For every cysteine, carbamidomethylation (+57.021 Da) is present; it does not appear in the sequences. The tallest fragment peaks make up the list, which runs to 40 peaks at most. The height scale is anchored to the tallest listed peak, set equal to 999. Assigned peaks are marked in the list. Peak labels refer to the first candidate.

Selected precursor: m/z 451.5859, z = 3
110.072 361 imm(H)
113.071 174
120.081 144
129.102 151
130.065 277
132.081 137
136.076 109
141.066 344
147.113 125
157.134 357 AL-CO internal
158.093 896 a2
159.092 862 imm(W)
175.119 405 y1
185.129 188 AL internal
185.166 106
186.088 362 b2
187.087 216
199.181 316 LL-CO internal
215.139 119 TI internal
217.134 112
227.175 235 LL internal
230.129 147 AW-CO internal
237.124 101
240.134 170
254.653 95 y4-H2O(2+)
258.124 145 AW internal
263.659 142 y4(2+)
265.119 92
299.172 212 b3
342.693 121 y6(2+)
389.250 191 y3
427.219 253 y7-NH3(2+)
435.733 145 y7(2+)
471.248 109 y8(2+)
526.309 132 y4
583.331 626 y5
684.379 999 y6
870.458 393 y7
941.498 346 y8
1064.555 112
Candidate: NALLAWTGHTIR (confidence 99%)
Formula: C61H97N19O16; Precursor mass error: -0.1 ppm; Share of listed intensity explained: 77%; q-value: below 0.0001; Protein: Altered inheritance of mitochondria protein 24, mitochondrial (NCU05027, Q7RX61); Residues: 176-187; Organism: Neurospora crassa; Order not shown by the fragments: N1-A2, T10-I11

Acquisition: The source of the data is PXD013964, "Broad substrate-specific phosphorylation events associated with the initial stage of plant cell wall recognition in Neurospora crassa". The biological source of the sample is Neurospora crassa. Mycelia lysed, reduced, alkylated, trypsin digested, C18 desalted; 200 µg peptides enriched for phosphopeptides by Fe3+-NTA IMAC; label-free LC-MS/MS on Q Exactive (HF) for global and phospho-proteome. Conditions of this sample: strain: FGSC 2489; genotype: wild type; medium: Vogel's salts, pre-grown on 2% sucrose; treatment: D-galacturonic acid + L-rhamnose; dose: 1 mM each; time: 2 minute. Cleavage enzyme: trypsin.